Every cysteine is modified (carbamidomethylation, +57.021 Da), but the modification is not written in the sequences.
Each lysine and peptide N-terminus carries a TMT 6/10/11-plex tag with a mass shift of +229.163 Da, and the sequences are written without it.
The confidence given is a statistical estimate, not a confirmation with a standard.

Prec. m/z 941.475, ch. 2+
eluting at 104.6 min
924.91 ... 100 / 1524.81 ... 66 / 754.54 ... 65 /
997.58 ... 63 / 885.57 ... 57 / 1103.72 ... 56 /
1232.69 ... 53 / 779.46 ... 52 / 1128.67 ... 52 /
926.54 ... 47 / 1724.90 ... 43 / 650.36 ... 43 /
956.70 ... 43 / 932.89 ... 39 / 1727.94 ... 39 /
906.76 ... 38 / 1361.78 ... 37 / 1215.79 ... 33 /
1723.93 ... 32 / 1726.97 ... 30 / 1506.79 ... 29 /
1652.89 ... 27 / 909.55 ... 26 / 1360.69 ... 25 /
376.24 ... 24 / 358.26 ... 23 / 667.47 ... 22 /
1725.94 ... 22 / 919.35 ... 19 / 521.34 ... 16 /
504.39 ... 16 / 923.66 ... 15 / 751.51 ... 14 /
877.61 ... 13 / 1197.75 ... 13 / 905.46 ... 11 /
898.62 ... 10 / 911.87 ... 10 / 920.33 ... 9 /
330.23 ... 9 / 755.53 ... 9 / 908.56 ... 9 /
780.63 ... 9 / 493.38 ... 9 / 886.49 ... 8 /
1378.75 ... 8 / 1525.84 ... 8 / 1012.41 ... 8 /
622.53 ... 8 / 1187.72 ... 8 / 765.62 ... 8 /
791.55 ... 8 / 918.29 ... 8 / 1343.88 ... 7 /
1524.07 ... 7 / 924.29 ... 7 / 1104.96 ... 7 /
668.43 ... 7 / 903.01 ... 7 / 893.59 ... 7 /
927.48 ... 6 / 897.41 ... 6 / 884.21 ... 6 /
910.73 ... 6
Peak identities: y1+ +K at 376.24, y3+ +YQ at 667.47, y4+ +S at 754.54, y5+ +M at 885.57, y6+ +A at 956.70, y7+ +F at 1103.72, y8+ +E at 1232.69, y9+ +E at 1361.78, y10+ +Y at 1524.81, b1+ +Q at 358.26, b2+ +Y at 521.34, b3+ +E at 650.36, b4+ +E at 779.46, b5+ +F at 926.54, b6+ +A at 997.58, b7+ +M at 1128.67, b8+ +S at 1215.79, b9+ +Y at 1378.75, b10+ +Q at 1506.79, y9-H2O+ at 1343.88, b5-H2O+ at 908.56, b5-NH3+ at 909.55, b8-H2O+ at 1197.75, b9-H2O+ at 1360.69, a1+ at 330.23, a2+ at 493.38, a3+ at 622.53, a4+ at 751.51, a8+ at 1187.72, y2+ or b2-NH3+ at 504.39, p-H2O++ at 932.89, y3+ isotope at 668.43, y4+ isotope at 755.53, b4+ isotope at 780.63, y5+ isotope at 886.49, b5-NH3+ isotope at 910.73, b5+ isotope at 927.48, y10+ isotope at 1525.84
Suggested sequence: QYEEFAMSYQK
ID confidence: 99%
Elemental formula: C80[13C]8H130N16[15N]2O25S
Intensity explained: 67%
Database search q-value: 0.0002
Species: Homo sapiens
Precursor neutral mass: 1880.935 Da

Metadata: This sample is of Homo sapiens origin. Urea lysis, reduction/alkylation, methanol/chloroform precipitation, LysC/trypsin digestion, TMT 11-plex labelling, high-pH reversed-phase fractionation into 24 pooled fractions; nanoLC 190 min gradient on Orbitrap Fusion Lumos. Sample conditions: run type: fraction series; strain: Jurkat; material: cells; health: T-cell acute lymphoblastic leukemia cell line; time: 4 hours; tmt channels: vehicle (DMSO) x3, ALV1 1 µM, ALV2 1 µM; fraction: 18. Digested with trypsin. Spectra from Orbitrap Fusion Lumos, fragmentation method CID. Fragments were measured at unit resolution, so match them within 0.5 m/z.